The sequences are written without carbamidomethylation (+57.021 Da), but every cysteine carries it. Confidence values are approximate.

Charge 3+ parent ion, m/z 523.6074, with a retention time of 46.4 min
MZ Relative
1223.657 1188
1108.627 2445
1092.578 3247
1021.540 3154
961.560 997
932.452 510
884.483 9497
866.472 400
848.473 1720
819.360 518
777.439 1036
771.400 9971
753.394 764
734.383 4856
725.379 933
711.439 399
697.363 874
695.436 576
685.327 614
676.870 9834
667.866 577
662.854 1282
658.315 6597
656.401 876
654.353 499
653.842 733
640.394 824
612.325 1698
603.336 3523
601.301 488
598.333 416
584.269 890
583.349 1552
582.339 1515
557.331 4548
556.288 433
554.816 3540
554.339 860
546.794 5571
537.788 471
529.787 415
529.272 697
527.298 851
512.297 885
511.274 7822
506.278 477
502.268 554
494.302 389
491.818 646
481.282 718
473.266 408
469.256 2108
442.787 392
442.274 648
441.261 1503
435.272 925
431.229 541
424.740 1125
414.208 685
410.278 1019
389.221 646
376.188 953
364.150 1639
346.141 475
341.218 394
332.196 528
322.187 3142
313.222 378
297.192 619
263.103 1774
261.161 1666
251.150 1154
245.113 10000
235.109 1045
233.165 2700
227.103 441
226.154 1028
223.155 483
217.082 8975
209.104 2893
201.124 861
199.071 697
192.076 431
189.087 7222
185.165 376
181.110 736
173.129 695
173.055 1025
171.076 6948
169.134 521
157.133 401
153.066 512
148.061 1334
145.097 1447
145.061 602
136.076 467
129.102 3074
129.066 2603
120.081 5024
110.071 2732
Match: TDFIAHLLGRAEPE (prob. 99%)
Calculated mass: 1567.7995 Da
Mass error: +0.6 ppm
Backbone bonds with an ion: 11 of 13
Precursor neutral mass: 1567.800 Da
Order not shown by the fragments: G9-A11
What each peak is: imm(H) = 110.071 | imm(F) = 120.081 | y1 = 148.061 | internal-AH-CO = 181.110 | a2 = 189.087 | b2-H2O = 199.071 | internal-AH = 209.104 | b2 = 217.082 | internal-HL-CO = 223.155 | y2-H2O = 227.103 | internal-FI-CO = 233.165 | internal-DF-CO = 235.109 | y2 = 245.113 | internal-HL = 251.150 | internal-FI = 261.161 | internal-DF = 263.103 | internal-IAH = 322.187 | internal-FIA = 332.196 | b3-H2O = 346.141 | b3 = 364.150 | internal-DFI = 376.188 | internal-GRAE = 414.208 | internal-IAHL = 435.272 | internal-FIAH = 469.256 | y9-H2O++ = 502.268 | y9++ = 511.274 | y10-H2O++ = 537.788 | y10++ = 546.794 | y5-NH3 = 584.269 | b11++ = 598.333 | y11++ = 603.336 | b12-H2O++ = 653.842 | y6 = 658.315 | b12++ = 662.854 | y12-H2O++ = 667.866 | y12++ = 676.870 | b6 = 685.327 | y13-H2O++ = 725.379 | y13++ = 734.383 | y7-H2O = 753.394 | y7 = 771.400 | y8-H2O = 866.472 | y8 = 884.483 | y9 = 1021.540 | y10 = 1092.578

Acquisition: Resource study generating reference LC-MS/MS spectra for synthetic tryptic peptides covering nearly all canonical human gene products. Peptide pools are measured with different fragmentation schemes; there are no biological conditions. The sample: run type: standard. MS/MS fragmentation: HCD. The peptides are synthetic standards.